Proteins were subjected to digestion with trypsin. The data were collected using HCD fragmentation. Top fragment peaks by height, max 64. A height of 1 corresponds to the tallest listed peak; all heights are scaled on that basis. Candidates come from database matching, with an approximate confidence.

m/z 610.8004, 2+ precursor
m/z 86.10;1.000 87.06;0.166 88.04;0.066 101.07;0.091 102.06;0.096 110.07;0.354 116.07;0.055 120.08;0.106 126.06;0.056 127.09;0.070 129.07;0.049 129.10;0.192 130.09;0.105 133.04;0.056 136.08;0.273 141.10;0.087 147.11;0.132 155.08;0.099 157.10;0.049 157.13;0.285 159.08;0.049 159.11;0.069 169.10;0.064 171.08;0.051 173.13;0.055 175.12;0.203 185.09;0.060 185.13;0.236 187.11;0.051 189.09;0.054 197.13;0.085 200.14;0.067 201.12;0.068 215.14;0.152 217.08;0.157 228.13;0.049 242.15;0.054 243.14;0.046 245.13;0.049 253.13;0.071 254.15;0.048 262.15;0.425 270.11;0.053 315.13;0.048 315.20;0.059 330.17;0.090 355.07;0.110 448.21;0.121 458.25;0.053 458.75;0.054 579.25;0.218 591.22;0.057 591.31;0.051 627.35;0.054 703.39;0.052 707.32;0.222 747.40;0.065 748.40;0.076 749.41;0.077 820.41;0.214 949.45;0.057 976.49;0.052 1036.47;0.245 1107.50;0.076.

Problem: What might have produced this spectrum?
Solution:
1. LASELQMADSR (99%)

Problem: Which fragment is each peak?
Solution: y(1)+ 175.12 | y(2)+ 262.15 | y(4)+ 448.21 | y(5)+ 579.25 | y(6)+ 707.32 | y(7)+ 820.41 | y(8)+ 949.45 | y(9)+ 1036.47 | y(10)+ 1107.50 | b(2)+ 185.13 | y(2)-NH3+ 245.13 | b(3)-H2O+ 254.15 | a(2)+ 157.13 | internal AS 159.08 | internal SE-CO 189.09 | internal EL-CO 215.14 | internal SE 217.08 | internal LQ 242.15 | internal EL 243.14 | internal SEL 330.17 | imm(L/I) 86.10 | imm(D) 88.04 | imm(Q) 101.07 | imm(E) 102.06